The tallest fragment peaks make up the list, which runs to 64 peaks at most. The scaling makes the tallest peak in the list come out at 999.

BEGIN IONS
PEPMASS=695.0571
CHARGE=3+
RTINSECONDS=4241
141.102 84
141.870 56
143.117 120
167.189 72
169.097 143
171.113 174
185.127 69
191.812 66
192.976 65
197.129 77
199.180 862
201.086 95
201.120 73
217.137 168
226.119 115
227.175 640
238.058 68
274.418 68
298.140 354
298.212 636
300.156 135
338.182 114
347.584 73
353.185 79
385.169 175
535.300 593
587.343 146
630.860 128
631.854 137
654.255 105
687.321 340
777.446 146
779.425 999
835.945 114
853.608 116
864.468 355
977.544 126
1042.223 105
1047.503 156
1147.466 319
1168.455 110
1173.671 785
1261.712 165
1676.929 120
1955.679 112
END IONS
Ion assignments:
- 535.30: y5
- 777.45: y8 +GGK
- 864.47: y9 +S
- 977.54: y10 +L
- 1173.67: y12 +PV
- 587.34: y12²⁺
- 630.86: y13²⁺ +S
- 779.43: y16²⁺ +PAE
- 227.18: b2 +II
- 298.21: b3 +A
- 199.18: a2
- 141.10: internal PA-CO
- 143.12: internal AV-CO
- 169.10: internal PA
- 171.11: internal AV
- 185.13: internal IA
- 197.13: internal PV
- 201.09: internal AE
- 298.14: internal EPA
- 300.16: internal AVE
- 385.17: internal PAES
Sequence: IIAVEPAESPVLSGGKPGPHK
Conf.: 0.90
Close rivals: none close
Chemical formula: C94H155N25O28
Mass error: +1.0 ppm
Precursor neutral mass: 2082.149 Da
Order not fixed by the main ion series: V4-E5, P6-E8, P10-V11, G14-K16, P17-K21

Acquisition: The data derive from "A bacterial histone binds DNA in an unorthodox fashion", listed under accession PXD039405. Experimental condition: organism: Bdellovibrio bacteriovorus; material: cells; extract: whole cell extract; method: Q Exactive, HCD, 120 min gradient. Protease: trypsin. Fragmentation was done with HCD.